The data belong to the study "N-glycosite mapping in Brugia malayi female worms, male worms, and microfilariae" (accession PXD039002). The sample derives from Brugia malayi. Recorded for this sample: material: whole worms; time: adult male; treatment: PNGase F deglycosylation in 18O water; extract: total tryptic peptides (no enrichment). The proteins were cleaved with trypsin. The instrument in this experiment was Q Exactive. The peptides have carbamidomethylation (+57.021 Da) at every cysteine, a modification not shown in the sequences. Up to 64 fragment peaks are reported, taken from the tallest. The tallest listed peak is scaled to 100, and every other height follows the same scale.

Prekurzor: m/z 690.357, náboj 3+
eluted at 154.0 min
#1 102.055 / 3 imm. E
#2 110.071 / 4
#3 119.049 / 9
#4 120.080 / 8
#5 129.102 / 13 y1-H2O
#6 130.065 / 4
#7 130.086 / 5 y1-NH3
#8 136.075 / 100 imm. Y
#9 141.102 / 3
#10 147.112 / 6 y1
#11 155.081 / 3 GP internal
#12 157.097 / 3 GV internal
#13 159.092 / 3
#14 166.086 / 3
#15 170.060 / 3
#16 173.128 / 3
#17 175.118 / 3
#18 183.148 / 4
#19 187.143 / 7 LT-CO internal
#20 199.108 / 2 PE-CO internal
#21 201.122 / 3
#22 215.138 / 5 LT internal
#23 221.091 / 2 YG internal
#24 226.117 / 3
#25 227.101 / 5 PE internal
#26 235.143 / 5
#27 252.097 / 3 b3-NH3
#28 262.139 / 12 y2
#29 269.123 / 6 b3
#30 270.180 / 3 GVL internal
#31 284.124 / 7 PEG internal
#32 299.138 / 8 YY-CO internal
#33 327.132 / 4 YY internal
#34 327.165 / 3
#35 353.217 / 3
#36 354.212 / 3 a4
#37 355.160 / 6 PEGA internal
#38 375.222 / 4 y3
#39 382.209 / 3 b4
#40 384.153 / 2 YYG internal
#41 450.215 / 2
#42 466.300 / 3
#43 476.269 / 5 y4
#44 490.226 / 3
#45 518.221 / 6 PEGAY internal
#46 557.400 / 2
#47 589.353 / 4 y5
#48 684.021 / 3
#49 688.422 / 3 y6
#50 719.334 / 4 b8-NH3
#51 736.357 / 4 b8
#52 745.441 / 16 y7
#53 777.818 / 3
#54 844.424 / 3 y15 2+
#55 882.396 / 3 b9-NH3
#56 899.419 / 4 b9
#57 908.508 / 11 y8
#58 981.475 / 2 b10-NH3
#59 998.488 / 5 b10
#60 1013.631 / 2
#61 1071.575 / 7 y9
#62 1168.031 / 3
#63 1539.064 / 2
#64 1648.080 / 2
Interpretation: NGPLPEGAYVYYGVLTIDK
Certainty: almost certain, 99%
Alternative assignments: none
Modified residues: none; Calculated monoisotopic mass: 2068.0517 Da; Bonds covered: 13 of 18; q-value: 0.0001